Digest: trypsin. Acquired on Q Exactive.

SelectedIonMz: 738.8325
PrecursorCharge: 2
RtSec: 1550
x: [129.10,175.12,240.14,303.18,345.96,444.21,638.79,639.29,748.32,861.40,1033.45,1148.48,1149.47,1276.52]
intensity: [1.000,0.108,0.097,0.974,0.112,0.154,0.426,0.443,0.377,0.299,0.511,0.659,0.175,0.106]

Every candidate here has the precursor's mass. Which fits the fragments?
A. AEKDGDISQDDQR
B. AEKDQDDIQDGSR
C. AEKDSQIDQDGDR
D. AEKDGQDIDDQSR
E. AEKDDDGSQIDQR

Selected: A, AEKDGDISQDDQR. A count of matched b and y ions gives 8 for A, 5 for B, 5 for C, 5 for D and 6 for E.

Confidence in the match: 99%
Peak annotations: 303.18 y2, 1148.48 y10, 1033.45 y9, 639.29 y11(2+) iso1, 638.79 y11(2+), 748.32 y6, 861.40 y7, 444.21 b4, 175.12 y1